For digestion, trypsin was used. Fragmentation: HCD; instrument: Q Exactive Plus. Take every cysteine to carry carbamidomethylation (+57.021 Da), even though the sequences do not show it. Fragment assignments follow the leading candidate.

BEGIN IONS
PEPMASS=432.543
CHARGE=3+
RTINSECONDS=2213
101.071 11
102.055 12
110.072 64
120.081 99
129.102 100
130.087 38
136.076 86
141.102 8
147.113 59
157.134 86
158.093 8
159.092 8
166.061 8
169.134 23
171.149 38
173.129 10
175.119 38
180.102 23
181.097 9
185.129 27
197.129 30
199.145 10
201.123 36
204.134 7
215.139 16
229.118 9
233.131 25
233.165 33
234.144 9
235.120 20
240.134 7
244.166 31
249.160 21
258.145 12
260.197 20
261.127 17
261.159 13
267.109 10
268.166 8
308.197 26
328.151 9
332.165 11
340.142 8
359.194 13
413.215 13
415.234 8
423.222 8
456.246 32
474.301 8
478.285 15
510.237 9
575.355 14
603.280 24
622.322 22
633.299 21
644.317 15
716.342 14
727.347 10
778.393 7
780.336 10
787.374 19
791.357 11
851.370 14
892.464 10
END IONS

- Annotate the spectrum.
  147.113 y1
413.215 y3
633.299 y5
780.336 y6
851.370 y7
185.129 b2
332.165 b3
129.102 y1-H2O
130.087 y1-NH3
258.145 y2-H2O
787.374 y7-CH4SO
268.166 b3-CH4SO
157.134 a2
102.055 imm. E
110.072 imm. H
136.076 imm. Y

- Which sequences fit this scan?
  ALM[Oxidation]LAM[Oxidation]GYHEK [firm, 99%]

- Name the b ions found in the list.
  b2 and b3.

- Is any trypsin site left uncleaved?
  No missed cleavages.

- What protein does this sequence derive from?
  NEDD8 ultimate buster 1 (NUB1, Q9Y5A7), residues 232 to 242.

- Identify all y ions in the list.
  y1, y3, y5, y6 and y7.